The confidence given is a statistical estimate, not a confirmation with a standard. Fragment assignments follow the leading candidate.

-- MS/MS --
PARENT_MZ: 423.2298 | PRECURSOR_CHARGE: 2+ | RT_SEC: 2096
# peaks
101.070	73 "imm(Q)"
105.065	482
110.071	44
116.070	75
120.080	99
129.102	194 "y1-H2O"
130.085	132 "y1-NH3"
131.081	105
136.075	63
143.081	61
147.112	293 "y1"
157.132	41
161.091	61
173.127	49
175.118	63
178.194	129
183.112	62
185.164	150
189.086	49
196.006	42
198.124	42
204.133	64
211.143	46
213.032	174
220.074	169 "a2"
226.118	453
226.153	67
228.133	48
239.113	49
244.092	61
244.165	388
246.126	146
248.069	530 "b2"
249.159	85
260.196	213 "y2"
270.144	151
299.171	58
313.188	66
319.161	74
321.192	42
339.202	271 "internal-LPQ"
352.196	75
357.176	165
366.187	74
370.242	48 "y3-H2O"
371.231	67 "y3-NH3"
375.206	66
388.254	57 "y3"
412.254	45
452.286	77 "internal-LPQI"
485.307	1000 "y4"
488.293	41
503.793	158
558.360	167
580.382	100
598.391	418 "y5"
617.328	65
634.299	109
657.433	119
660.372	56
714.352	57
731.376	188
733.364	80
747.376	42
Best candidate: SC[Carbamidomethyl]LPQIK
Chance of being right: 99%
Mods: carbamidomethylation on C2
Chemical formula: C36H64N10O11S
Explained intensity: 41%
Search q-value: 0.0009
Organism: Homo sapiens
Neutral mass: 844.445 Da
Stretches of unproven order: S1-C2

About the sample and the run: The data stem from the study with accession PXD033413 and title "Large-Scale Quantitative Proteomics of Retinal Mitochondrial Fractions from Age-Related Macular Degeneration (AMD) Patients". Derived from Homo sapiens. Conditions of this sample: material: retinal pigment epithelium, organelle-enriched fraction; clinical group: early AMD (Minnesota Grading System stage 2). Proteins were digested with trypsin. Data were collected on Orbitrap Fusion Lumos.